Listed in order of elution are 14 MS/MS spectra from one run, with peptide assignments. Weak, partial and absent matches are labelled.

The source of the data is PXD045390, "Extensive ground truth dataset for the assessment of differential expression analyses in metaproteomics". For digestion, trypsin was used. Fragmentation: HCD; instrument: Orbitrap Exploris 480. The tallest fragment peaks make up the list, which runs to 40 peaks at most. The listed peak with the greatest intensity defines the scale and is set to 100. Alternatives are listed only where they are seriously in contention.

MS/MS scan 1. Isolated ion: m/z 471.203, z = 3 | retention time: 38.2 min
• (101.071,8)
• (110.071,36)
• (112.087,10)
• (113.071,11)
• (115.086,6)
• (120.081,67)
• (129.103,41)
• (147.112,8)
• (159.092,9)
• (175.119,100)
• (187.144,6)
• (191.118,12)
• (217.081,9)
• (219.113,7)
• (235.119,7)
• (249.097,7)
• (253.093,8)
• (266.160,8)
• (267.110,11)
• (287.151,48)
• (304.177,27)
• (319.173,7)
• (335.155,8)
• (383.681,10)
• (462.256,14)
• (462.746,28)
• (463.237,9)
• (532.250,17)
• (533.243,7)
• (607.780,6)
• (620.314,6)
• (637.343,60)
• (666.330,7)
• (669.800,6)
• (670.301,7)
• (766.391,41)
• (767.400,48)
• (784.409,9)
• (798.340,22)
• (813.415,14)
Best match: not identified

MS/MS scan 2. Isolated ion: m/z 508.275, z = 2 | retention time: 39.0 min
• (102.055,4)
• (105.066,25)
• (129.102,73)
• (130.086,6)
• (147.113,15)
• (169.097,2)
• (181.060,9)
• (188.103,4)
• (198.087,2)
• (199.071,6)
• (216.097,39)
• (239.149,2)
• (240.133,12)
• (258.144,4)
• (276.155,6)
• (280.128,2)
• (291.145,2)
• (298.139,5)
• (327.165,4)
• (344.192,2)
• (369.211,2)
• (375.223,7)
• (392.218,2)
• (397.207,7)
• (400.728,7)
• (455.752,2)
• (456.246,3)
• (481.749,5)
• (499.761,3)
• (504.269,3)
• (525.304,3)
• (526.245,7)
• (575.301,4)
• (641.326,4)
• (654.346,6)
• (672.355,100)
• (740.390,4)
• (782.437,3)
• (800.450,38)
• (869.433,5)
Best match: SQKPAEVEK (0.99)
Peak assignments: 102.055 [Imm-E]; 129.102 [y(1)-H2O]; 130.086 [y(1)-NH3]; 147.113 [y(1)]; 169.097 [int PA]; 188.103 [a(2)]; 198.087 [b(2)-H2O]; 199.071 [b(2)-NH3]; 216.097 [b(2)]; 258.144 [y(2)-H2O]; 276.155 [y(2)]; 280.128 [int PAE-H2O]; 298.139 [int PAE]; 327.165 [b(3)-NH3]; 344.192 [b(3)]; 375.223 [y(3)]; 392.218 [y(7)-NH3(2+)]; 397.207 [int PAEV]; 400.728 [y(7)(2+)]; 455.752 [y(8)-H2O(2+)]; 456.246 [y(8)-NH3(2+)]; 499.761 [parent-NH3(2+)]; 504.269 [y(4)]; 575.301 [y(5)]; 641.326 [b(6)]; 654.346 [y(6)-H2O]; 672.355 [y(6)]; 740.390 [b(7)]; 782.437 [y(7)-H2O]; 800.450 [y(7)]; 869.433 [b(8)]

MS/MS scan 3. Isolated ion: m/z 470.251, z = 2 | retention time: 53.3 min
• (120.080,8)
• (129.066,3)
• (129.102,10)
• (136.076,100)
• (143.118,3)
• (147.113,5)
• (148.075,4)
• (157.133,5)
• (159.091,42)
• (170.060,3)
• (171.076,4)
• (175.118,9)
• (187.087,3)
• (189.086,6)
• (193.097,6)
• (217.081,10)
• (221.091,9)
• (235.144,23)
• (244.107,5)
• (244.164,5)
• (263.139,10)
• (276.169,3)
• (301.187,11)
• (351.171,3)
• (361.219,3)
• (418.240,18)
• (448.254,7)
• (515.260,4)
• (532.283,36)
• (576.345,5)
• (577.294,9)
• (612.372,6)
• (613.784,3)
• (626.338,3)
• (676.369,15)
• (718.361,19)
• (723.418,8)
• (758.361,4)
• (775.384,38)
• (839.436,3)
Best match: TDFKFPGK (0.98)
Peak assignments: 120.080 [Imm-F]; 129.102 [y(1)-H2O]; 147.113 [y(1)]; 189.086 [a(2)]; 217.081 [b(2)]; 301.187 [y(3)]; 448.254 [y(4)]; 576.345 [y(5)]; 718.361 [b(6)-H2O]; 723.418 [y(6)]

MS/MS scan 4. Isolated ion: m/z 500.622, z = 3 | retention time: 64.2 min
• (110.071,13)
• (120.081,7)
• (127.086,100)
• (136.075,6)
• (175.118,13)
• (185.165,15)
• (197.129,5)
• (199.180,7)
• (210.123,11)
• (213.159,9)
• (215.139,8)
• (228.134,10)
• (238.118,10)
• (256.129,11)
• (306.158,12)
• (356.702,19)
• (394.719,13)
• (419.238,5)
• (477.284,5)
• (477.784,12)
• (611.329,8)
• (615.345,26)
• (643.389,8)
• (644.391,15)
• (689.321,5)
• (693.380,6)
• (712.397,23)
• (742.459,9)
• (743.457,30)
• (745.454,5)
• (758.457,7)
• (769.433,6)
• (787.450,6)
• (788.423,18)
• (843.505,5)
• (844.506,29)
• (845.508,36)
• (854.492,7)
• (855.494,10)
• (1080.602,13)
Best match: IPAHPGLTPPETIR isolated at M+1 (0.85)
Peak assignments: 110.071 [Imm-H]; 175.118 [y(1)]; 210.123 [b(4)(2+)]; 306.158 [int PAH]; 356.702 [y(6)(2+)]; 419.238 [b(4)]; 615.345 [y(5)]; 693.380 [y(13)(2+)]; 712.397 [y(6)]; 769.433 [b(8)-H2O]; 787.450 [b(8)]; 1080.602 [y(10)]

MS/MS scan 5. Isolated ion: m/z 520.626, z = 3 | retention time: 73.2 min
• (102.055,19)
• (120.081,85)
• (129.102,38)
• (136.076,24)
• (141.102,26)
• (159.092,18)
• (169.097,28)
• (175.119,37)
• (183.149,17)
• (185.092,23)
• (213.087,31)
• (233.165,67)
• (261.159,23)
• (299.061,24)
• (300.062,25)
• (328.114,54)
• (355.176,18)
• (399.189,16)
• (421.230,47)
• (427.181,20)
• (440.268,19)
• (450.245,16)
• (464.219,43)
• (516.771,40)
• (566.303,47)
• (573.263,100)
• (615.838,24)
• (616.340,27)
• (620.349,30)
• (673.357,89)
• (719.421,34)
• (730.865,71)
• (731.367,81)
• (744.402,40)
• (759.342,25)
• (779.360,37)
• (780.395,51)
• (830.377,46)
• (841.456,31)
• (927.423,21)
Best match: AAH[Carbamidomethyl]LLGVPAGDNVIR (0.70)
Peak assignments: 175.119 [y(1)]; 421.230 [y(8)(2+)]; 450.245 [b(4)]; 616.340 [y(5)]; 620.349 [b(6)]; 673.357 [y(6)]; 719.421 [b(7)]; 744.402 [y(7)]; 841.456 [y(8)]

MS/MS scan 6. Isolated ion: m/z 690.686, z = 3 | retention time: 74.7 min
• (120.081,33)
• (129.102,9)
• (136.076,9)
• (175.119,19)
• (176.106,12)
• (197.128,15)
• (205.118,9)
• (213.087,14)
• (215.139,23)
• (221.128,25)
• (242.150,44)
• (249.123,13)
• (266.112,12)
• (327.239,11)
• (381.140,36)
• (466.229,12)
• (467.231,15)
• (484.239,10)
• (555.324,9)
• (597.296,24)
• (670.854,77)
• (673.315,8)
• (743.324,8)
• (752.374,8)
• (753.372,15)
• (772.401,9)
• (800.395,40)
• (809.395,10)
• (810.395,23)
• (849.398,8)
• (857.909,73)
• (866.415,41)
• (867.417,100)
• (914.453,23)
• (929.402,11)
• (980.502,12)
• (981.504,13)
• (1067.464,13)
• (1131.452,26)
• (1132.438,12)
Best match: AGLIDGSDPNGLNGATGDLRR isolated at M+1 (0.90)
Peak assignments: 175.119 [y(1)]; 242.150 [b(3)]; 670.854 [y(13)(2+)]; 800.395 [y(16)(2+)]; 849.398 [y(17)-NH3(2+)]; 857.909 [y(17)(2+)]; 914.453 [y(18)(2+)]

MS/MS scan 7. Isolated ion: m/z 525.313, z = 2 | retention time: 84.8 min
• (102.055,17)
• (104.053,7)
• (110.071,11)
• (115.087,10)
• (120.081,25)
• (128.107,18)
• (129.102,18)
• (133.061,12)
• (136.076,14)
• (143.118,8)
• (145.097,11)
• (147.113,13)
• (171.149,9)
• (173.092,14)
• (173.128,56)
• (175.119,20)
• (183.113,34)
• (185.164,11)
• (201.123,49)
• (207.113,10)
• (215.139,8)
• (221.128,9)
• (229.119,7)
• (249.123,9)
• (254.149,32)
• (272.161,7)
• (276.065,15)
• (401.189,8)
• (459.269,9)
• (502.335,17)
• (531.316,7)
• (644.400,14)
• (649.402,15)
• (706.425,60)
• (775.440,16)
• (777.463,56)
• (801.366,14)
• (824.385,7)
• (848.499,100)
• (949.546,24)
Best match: VTAAGFTILR isolated at M+1 (0.99)
Peak assignments: 120.081 [Imm-F]; 145.097 [int TA-CO]; 173.092 [int TA]; 173.128 [a(2)]; 175.119 [y(1)]; 183.113 [b(2)-H2O]; 201.123 [b(2)]; 215.139 [int TI]; 221.128 [int FT-CO]; 249.123 [int FT]; 254.149 [b(3)-H2O]; 272.161 [b(3)]; 502.335 [y(4)]; 649.402 [y(5)]; 706.425 [y(6)]; 777.463 [y(7)]; 848.499 [y(8)]; 949.546 [y(9)]

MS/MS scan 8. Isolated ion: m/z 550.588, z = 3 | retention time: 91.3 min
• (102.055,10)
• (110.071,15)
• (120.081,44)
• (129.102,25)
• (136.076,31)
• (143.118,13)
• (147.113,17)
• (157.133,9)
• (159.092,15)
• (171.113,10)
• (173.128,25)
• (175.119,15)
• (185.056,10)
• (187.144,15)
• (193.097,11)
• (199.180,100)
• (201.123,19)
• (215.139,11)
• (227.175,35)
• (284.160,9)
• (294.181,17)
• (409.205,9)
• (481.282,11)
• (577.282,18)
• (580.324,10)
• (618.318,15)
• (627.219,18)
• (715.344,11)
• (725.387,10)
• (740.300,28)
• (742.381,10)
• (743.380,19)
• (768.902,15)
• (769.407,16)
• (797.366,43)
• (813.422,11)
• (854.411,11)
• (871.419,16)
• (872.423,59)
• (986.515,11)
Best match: DN[Deamidated]GMHALIGYDDLSK (0.85)
Peak assignments: 110.071 [Imm-H]; 129.102 [y(1)-H2O]; 136.076 [Imm-Y]; 147.113 [y(1)]; 577.282 [y(5)]; 627.219 [b(6)]; 740.300 [b(7)]; 797.366 [y(7)]

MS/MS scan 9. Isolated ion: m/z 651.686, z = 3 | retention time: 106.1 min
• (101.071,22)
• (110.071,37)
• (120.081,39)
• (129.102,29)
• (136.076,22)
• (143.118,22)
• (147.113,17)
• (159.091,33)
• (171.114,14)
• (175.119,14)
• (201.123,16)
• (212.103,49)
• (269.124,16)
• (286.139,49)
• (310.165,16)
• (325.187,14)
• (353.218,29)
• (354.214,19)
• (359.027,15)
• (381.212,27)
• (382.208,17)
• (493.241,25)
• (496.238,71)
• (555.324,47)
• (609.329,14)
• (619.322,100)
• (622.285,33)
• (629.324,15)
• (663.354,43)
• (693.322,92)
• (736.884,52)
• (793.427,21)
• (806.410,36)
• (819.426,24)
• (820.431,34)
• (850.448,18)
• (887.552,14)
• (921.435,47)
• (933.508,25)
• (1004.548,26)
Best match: VGPNLFGVVDRPIASHAGF (0.60)
Peak assignments: 110.071 [Imm-H]; 120.081 [Imm-F]; 129.102 [a(2)]; 269.124 [int GPN]; 286.139 [y(6)-H2O(2+)]; 325.187 [int PNL]; 382.208 [int GPNL]; 663.354 [y(13)(2+)]; 736.884 [y(14)(2+)]; 793.427 [y(15)(2+)]; 850.448 [y(16)(2+)]

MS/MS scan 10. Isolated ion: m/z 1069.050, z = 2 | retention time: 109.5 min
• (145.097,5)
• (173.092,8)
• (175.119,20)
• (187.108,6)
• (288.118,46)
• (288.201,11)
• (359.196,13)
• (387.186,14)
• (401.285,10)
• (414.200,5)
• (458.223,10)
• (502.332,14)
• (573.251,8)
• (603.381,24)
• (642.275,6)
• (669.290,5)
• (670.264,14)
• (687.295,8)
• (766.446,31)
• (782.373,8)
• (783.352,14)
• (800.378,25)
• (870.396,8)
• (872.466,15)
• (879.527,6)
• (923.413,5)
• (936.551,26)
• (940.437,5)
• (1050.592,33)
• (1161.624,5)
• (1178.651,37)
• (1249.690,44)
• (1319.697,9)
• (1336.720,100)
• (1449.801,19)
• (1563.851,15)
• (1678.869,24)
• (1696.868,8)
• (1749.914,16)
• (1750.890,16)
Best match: TADVADNLSAQNGLYTTLIR isolated at M+1 (0.99)
Peak assignments: 145.097 [a(2)]; 173.092 [b(2)]; 175.119 [y(1)]; 288.118 [b(3)]; 288.201 [y(2)]; 387.186 [b(4)]; 401.285 [y(3)]; 414.200 [int ADNL]; 458.223 [b(5)]; 502.332 [y(4)]; 573.251 [b(6)]; 603.381 [y(5)]; 669.290 [b(7)-H2O]; 670.264 [b(7)-NH3]; 687.295 [b(7)]; 766.446 [y(6)]; 782.373 [b(8)-H2O]; 783.352 [b(8)-NH3]; 800.378 [b(8)]; 879.527 [y(7)]; 936.551 [y(8)]; 940.437 [b(10)-H2O]; 1050.592 [y(9)]; 1161.624 [y(10)-NH3]; 1178.651 [y(10)]; 1249.690 [y(11)]; 1319.697 [y(12)-NH3]; 1336.720 [y(12)]; 1449.801 [y(13)]; 1563.851 [y(14)]; 1678.869 [y(15)]; 1749.914 [y(16)]

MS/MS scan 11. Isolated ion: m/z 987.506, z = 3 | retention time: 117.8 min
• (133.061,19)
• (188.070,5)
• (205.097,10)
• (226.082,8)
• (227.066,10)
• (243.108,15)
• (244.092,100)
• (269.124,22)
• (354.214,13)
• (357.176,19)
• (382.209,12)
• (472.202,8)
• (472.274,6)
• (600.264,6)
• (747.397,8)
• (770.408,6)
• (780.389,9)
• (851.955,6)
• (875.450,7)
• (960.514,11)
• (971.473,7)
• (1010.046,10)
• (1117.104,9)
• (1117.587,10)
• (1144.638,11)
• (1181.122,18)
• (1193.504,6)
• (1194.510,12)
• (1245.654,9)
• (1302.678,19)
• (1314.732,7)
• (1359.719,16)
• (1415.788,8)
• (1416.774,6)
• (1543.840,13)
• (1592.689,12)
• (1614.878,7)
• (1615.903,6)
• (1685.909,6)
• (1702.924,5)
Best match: N[Deamidated]QIDQGADVVYAAAGATGLGVLQTAADNKK (0.90); or NQ[Deamidated]IDQGADVVYAAAGATGLGVLQTAADNKK (0.05)
The site of the modification is ambiguous.
Peak assignments, taking the likeliest candidate: 226.082 [b(2)-H2O]; 227.066 [b(2)-NH3]; 244.092 [b(2)]; 357.176 [b(3)]; 472.202 [b(4)]; 600.264 [b(5)]; 747.397 [y(7)]; 875.450 [y(8)]; 960.514 [y(20)(2+)]; 1010.046 [y(21)(2+)]; 1117.104 [y(23)(2+)]; 1144.638 [y(11)]; 1181.122 [y(25)(2+)]; 1302.678 [y(27)(2+)]; 1314.732 [y(13)]; 1415.788 [y(14)]; 1543.840 [y(16)]; 1614.878 [y(17)]; 1685.909 [y(18)]

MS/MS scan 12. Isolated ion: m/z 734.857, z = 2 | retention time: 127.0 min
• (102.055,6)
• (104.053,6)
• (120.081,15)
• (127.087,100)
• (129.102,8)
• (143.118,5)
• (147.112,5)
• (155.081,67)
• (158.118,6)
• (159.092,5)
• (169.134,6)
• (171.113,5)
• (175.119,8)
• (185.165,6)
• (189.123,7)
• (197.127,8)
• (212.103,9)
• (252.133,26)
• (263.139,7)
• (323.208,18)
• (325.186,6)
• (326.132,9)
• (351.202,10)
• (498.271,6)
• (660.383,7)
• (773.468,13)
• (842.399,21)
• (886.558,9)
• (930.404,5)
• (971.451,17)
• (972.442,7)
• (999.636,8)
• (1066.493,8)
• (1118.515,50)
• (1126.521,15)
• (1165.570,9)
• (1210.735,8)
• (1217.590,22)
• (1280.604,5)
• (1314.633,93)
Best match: GPPVFEGFNVVDGI, carrying a sodium ion in place of a proton (+21.982 Da) at an undetermined site (0.90)
Peak assignments: 102.055 [Imm-E]; 120.081 [Imm-F]; 127.087 [a(2)]; 155.081 [b(2)]; 169.134 [int PV-CO]; 171.113 [y(2)-H2O]; 189.123 [y(2)]; 197.127 [int PV]; 252.133 [b(3)]; 323.208 [a(4)]; 326.132 [y(3)]; 351.202 [b(4)]; 498.271 [b(5)]; 842.399 [y(8)]; 971.451 [y(9)]; 1118.515 [y(10)]; 1217.590 [y(11)]; 1280.604 [b(12)]; 1314.633 [y(12)]

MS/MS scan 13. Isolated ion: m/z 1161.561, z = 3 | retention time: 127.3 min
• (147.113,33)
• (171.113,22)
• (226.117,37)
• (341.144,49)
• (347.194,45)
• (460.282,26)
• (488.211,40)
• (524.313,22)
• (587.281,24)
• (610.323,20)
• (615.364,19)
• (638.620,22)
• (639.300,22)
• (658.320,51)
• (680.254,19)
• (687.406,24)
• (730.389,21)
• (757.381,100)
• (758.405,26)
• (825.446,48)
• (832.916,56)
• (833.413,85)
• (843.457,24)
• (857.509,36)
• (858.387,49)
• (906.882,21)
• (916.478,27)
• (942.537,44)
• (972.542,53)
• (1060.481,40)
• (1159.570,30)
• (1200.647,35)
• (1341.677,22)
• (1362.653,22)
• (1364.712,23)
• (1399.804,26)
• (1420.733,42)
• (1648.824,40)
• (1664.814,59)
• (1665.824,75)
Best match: VAVPQDFPPFGSVGTDMAPM[Oxidation]GYDIDVANLIAEK isolated at M+2 (0.80); or VAVPQDFPPFGSVGTDM[Oxidation]APMGYDIDVANLIAEK isolated at M+2 (0.05)
The site of the modification is ambiguous.
Peak assignments, taking the likeliest candidate: 147.113 [y(1)]; 171.113 [b(2)]; 226.117 [int PQ]; 341.144 [int PQD]; 347.194 [y(3)]; 460.282 [y(4)]; 610.323 [b(6)]; 687.406 [y(6)]; 757.381 [b(7)]; 832.916 [y(15)(2+)]; 833.413 [y(15)(2+) M+1]; 857.509 [y(8)]; 972.542 [y(9)]; 1200.647 [y(11)]; 1341.677 [b(13)]; 1362.653 [y(26)(2+)]; 1420.733 [y(13)]; 1664.814 [y(15)]; 1665.824 [y(15) M+1]

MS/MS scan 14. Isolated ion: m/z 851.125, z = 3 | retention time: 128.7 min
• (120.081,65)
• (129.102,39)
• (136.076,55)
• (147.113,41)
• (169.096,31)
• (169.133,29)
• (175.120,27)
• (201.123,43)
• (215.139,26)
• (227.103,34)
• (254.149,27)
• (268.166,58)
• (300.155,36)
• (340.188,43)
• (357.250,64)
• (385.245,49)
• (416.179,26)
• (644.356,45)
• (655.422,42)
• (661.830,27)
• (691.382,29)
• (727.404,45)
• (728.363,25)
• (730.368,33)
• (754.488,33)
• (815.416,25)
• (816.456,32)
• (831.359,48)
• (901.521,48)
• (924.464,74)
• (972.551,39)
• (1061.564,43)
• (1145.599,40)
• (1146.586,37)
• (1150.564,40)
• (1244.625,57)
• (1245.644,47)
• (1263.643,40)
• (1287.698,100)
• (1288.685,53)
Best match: GIGEELEPVPELPAFAM[Oxidation]VLANPLK isolated at M+1 (0.90)
Peak assignments: 120.081 [Imm-F]; 129.102 [y(1)-H2O]; 147.113 [y(1)]; 169.096 [int PA]; 227.103 [int EP]; 300.155 [int IGE]; 340.188 [int LEP]; 357.250 [y(3)]; 644.356 [y(12)(2+)]; 655.422 [y(6)]; 754.488 [y(7)]; 901.521 [y(8)]; 924.464 [b(9)]; 972.551 [y(9)]; 1150.564 [b(11)]; 1245.644 [b(12)-H2O]; 1263.643 [b(12)]; 1287.698 [y(12)]